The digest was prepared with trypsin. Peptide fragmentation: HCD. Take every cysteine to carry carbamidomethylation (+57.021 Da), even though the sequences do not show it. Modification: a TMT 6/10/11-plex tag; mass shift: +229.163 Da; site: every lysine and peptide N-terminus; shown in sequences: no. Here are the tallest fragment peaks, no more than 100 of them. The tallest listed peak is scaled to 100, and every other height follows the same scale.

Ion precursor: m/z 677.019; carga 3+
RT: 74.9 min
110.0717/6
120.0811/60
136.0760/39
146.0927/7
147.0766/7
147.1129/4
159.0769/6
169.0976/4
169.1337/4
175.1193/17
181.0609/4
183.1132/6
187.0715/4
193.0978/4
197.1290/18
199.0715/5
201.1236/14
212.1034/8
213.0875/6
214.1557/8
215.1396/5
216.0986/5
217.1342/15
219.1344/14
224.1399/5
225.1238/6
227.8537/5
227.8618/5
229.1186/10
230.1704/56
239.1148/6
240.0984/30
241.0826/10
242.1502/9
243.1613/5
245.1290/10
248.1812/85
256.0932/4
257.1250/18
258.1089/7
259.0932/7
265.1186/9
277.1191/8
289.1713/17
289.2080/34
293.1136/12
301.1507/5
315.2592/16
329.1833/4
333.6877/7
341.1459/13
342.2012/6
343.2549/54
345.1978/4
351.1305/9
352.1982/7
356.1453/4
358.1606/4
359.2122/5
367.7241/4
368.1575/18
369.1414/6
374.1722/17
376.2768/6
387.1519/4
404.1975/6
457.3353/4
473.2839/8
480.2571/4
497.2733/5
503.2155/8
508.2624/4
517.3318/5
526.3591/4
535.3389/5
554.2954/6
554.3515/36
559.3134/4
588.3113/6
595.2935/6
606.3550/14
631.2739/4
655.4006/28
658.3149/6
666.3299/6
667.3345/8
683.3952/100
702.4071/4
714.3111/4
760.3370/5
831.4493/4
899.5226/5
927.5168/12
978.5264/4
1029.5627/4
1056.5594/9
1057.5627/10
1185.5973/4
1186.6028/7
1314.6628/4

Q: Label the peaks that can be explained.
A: imm(F) at 120.0811, y2-18 at 201.1236, y2 at 219.1344, whole tag at 230.1704, a1 at 315.2592, y3-18 at 329.1833, internal-PNE at 341.1459, b1 at 343.2549, internal-EEQ-18 at 369.1414, internal-EPF at 374.1722, internal-EEQ at 387.1519, internal-EPFE at 503.2155, a3 at 526.3591, b3 at 554.3515, internal-PFEEQ at 631.2739, a4 at 655.4006, b4 at 683.3952, internal-PNEPFE at 714.3111, a6 at 899.5226, b6 at 927.5168, b7 at 1056.5594, b7 iso1 at 1057.5627, b8 at 1185.5973

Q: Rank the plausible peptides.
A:
1. LPNEPFEEQQQLQLS | 0.99

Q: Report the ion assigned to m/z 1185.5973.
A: The peak at m/z 1185.5973 is assigned to b8, which represents the first 8 residues (LPNEPFEE), charge 1+.

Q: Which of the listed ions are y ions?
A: y2.

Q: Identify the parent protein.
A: Large ribosomal subunit protein mL39 (mRpL39, Q9VUJ0), residues 319 to 333.

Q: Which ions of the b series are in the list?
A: b1, b3, b4, b6, b7 and b8.